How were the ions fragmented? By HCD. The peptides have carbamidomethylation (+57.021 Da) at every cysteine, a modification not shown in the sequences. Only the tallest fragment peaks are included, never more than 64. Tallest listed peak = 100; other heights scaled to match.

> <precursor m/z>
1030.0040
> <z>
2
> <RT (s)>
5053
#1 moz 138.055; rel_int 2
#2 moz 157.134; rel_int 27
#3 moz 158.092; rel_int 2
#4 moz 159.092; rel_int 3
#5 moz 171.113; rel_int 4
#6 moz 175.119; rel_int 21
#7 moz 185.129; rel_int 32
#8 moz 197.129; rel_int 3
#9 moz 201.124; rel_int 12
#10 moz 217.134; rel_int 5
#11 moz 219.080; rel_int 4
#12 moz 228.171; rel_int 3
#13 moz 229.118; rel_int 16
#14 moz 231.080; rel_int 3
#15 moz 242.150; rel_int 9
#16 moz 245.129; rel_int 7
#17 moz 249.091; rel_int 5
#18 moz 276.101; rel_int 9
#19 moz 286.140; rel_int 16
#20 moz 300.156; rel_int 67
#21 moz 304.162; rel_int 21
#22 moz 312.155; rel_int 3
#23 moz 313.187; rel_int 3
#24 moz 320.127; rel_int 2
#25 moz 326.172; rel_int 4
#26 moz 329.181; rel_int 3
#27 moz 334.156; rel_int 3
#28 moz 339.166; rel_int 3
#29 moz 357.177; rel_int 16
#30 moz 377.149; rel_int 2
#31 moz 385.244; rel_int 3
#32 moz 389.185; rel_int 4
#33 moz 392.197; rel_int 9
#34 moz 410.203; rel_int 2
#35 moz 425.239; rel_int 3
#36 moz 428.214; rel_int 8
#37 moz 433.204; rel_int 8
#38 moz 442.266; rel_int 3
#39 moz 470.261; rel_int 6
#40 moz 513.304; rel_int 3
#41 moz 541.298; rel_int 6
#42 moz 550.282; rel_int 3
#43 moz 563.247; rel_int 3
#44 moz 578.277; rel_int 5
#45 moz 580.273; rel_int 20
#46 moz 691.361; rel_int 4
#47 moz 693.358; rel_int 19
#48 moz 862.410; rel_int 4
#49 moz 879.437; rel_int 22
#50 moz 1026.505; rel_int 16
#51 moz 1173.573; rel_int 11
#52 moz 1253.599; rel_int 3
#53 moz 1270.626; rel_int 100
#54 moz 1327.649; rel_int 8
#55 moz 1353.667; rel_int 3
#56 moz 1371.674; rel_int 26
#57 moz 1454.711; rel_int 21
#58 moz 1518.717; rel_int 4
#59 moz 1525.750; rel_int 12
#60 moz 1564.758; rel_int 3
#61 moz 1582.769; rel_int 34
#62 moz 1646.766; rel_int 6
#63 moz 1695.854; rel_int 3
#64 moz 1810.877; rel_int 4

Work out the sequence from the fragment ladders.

A precursor at m/z 1030.0040 with charge 2+ means a neutral mass of 2057.993 Da.

y ladder, starting at 19.018 for water plus a proton, read from the C-terminus:
y1 175.119: +156.101 = R
y2 304.162: +129.043 = E
y3 433.204: +129.042 = E
y4 580.273: +147.069 = F
y5 693.358: +113.085 = L/I
y6 879.437: +186.079 = W
y7 1026.505: +147.068 = F
y8 1173.573: +147.068 = F
y9 1270.626: +97.053 = P
y10 1371.674: +101.048 = T
y11 1518.717: +147.043 = M(+15.99)
y? 1646.766: +128.049 = maybe Q, or A + G; order not shown
What is left from the last y ion to MH+: 412.23 = an open gap

b series | from N-terminus | start H+ (1.007):
b2 185.129: +184.122 = maybe A + L/I; order not shown
b3 300.156: +115.027 = D
b5 470.261: +170.105 = maybe A + V, or G + L/I; order not shown
b6 541.298: +71.037 = A

Across the two ladders, b 300.156 to the complement of y 1646.766: 113.09 = L/I
Across the two ladders, b 470.261 to the complement of y 1646.766: 57.02 = G

These steps get as far as [gap 184.122]DLGAM(ox)TPFFWLFEER, leaving the gaps open. Each L may be isoleucine.

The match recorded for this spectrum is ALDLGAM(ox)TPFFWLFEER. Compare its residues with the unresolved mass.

Gap 184.122 -> AL (184.121)
The peptide's calculated mass is 2057.992 Da.

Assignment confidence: confident
Peak identities: 175.119 -> y1, 304.162 -> y2, 433.204 -> y3, 580.273 -> y4, 693.358 -> y5, 879.437 -> y6, 1026.505 -> y7, 1173.573 -> y8, 1270.626 -> y9, 1371.674 -> y10, 1518.717 -> y11, 1646.766 -> y13, 185.129 -> b2, 300.156 -> b3, 470.261 -> b5, 541.298 -> b6, 158.092 -> y1-17, 563.247 -> y4-17, 862.410 -> y6-17, 1253.599 -> y9-17, 1353.667 -> y10-18, 1454.711 -> y11-64, 1525.750 -> y12-64, 1582.769 -> y13-64, 1695.854 -> y14-64, 1810.877 -> y15-64, 157.134 -> a2, 442.266 -> a5, 513.304 -> a6, 171.113 -> LG internal, 201.124 -> LD-28 internal, 217.134 -> PF-28 internal, 219.080 -> AM(ox) internal, 229.118 -> LD internal, 231.080 -> M(ox)T-18 internal, 242.150 -> LGA internal, 245.129 -> PF internal, 249.091 -> M(ox)T internal, 276.101 -> GAM(ox) internal, 286.140 -> DLG internal, 320.127 -> AM(ox)T internal, 334.156 -> FW internal, 357.177 -> DLGA internal, 377.149 -> GAM(ox)T internal, 389.185 -> LGAM(ox) internal, 392.197 -> PFF internal, 578.277 -> PFFW internal, 691.361 -> PFFWL internal, 159.092 -> Imm-W